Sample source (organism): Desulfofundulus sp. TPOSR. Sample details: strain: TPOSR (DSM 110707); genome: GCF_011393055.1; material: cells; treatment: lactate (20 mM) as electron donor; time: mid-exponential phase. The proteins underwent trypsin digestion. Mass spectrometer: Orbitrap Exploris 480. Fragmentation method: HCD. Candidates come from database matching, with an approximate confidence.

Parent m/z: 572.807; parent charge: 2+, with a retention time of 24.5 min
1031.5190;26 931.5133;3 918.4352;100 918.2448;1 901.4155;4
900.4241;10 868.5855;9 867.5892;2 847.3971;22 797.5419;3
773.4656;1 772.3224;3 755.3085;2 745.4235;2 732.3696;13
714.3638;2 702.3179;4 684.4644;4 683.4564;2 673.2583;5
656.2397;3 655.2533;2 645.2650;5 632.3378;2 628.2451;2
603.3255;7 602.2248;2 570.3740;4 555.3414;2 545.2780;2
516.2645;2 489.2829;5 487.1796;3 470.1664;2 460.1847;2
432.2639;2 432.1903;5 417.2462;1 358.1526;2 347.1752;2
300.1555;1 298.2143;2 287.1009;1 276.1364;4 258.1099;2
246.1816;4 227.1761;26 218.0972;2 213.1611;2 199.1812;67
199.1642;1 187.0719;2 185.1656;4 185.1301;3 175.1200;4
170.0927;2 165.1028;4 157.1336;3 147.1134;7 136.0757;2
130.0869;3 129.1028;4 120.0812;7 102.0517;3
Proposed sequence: ILADENGWVK [99%]
Explained intensity: 72%
Bond coverage: 9 of 9
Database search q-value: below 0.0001
From protein: Glutamate synthase (NADPH/NADH) small chain (SAMN02745219_02206, A0A1M6I5E3)
Position in protein: 348-357
Neutral mass: 1143.599 Da
Labelled peaks: 147.1134 (y1) | 246.1816 (y2) | 432.2639 (y3) | 489.2829 (y4) | 603.3255 (y5) | 732.3696 (y6) | 847.3971 (y7) | 918.4352 (y8) | 1031.5190 (y9) | 516.2645 (y9^2+) | 227.1761 (b2) | 298.2143 (b3) | 129.1028 (y1-H2O) | 130.0869 (y1-NH3) | 714.3638 (y6-H2O) | 900.4241 (y8-H2O) | 901.4155 (y8-NH3) | 199.1812 (a2) | 157.1336 (int. LA-CO) | 185.1301 (int. LA) | 187.0719 (int. AD) | 300.1555 (int. LAD) | 358.1526 (int. NGW)